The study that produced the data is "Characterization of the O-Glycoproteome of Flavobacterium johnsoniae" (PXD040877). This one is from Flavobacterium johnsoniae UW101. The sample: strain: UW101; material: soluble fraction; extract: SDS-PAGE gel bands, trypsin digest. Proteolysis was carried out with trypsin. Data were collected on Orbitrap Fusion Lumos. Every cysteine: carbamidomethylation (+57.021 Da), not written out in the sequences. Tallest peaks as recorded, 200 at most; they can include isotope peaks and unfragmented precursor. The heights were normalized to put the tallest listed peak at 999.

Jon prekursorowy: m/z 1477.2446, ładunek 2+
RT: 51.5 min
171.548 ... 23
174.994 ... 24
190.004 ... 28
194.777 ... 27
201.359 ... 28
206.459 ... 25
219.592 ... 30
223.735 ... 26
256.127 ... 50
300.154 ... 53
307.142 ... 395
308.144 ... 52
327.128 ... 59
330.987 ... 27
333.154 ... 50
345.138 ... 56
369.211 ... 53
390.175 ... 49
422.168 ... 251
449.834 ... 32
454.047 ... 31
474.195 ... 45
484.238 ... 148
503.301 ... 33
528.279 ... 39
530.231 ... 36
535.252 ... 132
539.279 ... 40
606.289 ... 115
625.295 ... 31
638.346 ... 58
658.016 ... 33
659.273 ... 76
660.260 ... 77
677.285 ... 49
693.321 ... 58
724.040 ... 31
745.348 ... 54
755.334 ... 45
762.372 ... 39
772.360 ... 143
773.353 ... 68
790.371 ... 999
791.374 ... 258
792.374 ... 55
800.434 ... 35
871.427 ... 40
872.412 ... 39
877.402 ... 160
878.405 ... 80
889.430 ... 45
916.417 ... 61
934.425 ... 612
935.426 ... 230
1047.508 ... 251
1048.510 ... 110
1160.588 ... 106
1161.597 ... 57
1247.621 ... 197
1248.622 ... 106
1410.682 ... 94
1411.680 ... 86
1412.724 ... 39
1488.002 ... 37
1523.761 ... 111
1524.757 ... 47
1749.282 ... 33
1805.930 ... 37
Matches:
* FGQGTGEIVGGNLSILYSLLGSPSAIDCK | 99%
Modified residues: only the fixed ones | Chemical formula: C130H209N33O43S | Calculated monoisotopic mass: 2952.4903 Da | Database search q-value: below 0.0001 | From protein: Peptidase U61, LD-carboxypeptidase A (Fjoh_1218, A5FKL7) | Location: 166-194
Marked peaks: int. PSA (256.127); int. GEI (300.154); y_2 (307.142); y_2 13C (308.144); b_3 (333.154); int. GTGE (345.138); int. PSAI (369.211); b_4 (390.175); y_3 (422.168); b_5-17 (474.195); int. PSAID (484.238); b_6-18 (530.231); y_4 (535.252); y_5 (606.289); b_7-18 (659.273); b_7-17 (660.260); b_7 (677.285); y_6 (693.321); a_8 (762.372); b_8-18 (772.360); b_8 (790.371); b_8 13C (791.374); b_8 13C2 (792.374); b_9-18 (871.427); b_9-17 (872.412); y_8 (877.402); y_8 13C (878.405); b_9 (889.430); y_9-18 (916.417); y_9 (934.425); y_9 13C (935.426); y_10 (1047.508); y_10 13C (1048.510); y_11 (1160.588); y_11 13C (1161.597); y_12 (1247.621); y_12 13C (1248.622); y_13 (1410.682); y_13 13C (1411.680); y_14 (1523.761); y_14 13C (1524.757)